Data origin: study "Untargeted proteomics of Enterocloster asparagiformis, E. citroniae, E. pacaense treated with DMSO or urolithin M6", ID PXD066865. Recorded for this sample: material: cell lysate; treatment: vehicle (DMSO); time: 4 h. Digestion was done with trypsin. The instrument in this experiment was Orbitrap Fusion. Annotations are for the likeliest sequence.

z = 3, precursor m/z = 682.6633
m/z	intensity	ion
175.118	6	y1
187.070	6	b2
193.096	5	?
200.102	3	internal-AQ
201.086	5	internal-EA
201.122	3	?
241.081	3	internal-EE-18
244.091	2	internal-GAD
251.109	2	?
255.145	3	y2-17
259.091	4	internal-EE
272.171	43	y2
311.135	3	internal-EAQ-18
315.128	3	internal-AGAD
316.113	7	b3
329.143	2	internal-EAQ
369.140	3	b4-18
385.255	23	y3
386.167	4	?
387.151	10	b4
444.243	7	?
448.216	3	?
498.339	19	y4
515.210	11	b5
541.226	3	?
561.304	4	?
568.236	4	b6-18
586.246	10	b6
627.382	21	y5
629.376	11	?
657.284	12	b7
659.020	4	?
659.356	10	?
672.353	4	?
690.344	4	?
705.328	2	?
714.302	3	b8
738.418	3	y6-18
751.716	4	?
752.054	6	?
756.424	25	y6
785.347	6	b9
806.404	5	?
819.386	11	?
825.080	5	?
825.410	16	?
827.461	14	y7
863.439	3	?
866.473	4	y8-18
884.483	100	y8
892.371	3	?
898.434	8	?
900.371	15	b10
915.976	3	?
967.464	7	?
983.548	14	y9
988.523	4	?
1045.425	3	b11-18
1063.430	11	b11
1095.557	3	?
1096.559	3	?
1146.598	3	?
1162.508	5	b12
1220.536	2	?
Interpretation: ADEAQAAGADYVGAEELIPR [0.99]
Intensity explained: 73%; Cleavages seen: 18 of 19